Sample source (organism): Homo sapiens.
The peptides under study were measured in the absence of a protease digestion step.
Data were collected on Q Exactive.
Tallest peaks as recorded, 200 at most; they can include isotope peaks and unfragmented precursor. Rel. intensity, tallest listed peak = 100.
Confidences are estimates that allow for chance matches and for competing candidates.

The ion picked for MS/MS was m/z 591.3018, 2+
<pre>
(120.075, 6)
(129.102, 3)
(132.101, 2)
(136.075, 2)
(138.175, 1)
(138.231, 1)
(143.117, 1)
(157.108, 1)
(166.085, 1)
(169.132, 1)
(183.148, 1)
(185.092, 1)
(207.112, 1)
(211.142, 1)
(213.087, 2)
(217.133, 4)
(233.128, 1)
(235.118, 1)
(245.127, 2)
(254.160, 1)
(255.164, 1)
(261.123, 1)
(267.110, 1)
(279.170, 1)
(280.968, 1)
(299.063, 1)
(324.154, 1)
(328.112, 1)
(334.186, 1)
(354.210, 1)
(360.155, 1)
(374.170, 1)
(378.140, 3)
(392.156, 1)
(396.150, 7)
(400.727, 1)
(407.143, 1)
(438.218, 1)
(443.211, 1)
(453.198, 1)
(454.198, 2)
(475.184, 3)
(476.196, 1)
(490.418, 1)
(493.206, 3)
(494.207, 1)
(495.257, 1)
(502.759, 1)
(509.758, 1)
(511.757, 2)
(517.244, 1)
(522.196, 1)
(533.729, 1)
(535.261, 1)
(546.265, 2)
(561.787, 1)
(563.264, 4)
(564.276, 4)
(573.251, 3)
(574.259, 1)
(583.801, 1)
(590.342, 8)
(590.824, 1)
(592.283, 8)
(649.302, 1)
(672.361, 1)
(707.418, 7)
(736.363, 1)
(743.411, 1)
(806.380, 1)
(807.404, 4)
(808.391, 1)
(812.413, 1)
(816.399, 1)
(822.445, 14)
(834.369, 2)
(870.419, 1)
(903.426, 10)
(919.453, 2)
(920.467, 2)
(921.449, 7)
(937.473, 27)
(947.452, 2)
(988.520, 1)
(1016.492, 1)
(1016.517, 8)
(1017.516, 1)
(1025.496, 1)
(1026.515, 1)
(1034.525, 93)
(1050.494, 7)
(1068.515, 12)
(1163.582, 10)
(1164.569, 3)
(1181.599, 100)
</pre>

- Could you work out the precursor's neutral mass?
  Multiplying (m/z − 1.00728) by 2 gives a neutral mass of 1180.589 Da.

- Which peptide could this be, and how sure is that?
  FPDDGRKSFL
Assignment confidence: very high
Competing matches: n/a

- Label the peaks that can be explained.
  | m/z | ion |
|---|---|
| 1181.599 | precursor |
| 1034.525 | y9 |
| 937.473 | y8 |
| 822.445 | y7 |
| 903.426 | b8 |
| 1016.517 | y9-H2O |
| 707.418 | y6 |
| 1050.494 | b9 |
| 217.133 | a2 |
| 475.184 | b4 |
| 919.453 | y8-H2O |
| 213.087 | internal PD |
| 245.127 | b2 |
| 132.101 | y1 |
| 1017.516 | y9-H2O 13C |
| 328.112 | internal PDD |
| 816.399 | b7 |
| 279.170 | y2 |
| 360.155 | b3 |
| 185.092 | internal PD-CO |
| 443.211 | b8-H2O++ |
| 517.244 | b9-NH3++ |
| 354.210 | y6++ |

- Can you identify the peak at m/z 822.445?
  The peak at m/z 822.445 is y7: the last 7 residues (DGRKSFL), charge 1+.

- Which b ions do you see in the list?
  b2, b3, b4, b7, b8 and b9.

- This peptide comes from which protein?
  Coiled-coil domain-containing protein 15 (CCDC15, Q0P6D6), residues 198 to 207.